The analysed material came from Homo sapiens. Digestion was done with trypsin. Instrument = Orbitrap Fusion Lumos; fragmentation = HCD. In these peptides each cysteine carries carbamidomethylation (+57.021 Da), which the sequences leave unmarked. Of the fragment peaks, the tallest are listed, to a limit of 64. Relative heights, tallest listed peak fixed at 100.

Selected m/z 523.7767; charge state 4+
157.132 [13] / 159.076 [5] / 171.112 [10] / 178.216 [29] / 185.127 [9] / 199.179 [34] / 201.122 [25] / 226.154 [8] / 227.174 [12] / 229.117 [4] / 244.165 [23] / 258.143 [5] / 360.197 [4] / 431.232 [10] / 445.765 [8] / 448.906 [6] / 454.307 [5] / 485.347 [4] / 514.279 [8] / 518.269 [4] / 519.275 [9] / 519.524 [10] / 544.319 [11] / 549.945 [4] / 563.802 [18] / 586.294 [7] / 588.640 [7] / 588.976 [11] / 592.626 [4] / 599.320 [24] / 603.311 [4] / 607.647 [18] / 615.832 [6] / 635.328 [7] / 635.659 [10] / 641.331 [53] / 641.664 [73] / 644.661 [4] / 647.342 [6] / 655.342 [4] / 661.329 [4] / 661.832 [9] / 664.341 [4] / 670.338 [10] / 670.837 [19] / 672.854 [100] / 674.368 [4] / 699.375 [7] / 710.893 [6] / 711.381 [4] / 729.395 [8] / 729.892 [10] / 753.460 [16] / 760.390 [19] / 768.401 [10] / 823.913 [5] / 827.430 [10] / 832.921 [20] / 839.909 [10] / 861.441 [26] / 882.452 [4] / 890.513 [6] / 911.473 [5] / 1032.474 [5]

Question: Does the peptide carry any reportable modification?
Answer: Yes, report a diglycine remnant of ubiquitin on K14.

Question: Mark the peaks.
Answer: 244.165 -> y2 +PK, 454.307 -> y4 +PL, 753.460 -> y6 +GK(gg), 890.513 -> y7 +H, 445.765 -> y7++, 710.893 -> y11++, 768.401 -> y12++ +D, 832.921 -> y13++ +E, 882.452 -> y14++ +V, 588.640 -> y14+++, 607.647 -> y15+++ +G, 641.331 -> y16+++ +T, 171.112 -> b2 +GI, 226.154 -> y2-H2O, 823.913 -> y13-H2O++, 519.275 -> precursor-H2O++++, 519.524 -> precursor-NH3++++, 258.143 -> TGV internal, 588.976 -> y14+++ 13C, 641.664 -> y16+++ 13C

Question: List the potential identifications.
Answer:
#1 GITGVEDKESWHGK(gg)PLPK, high, 99%

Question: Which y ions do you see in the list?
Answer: y2, y4, y6, y7, y11, y12, y13, y14, y15 and y16.

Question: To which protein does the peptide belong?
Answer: Transketolase (TKT, P29401), residues 247 to 264.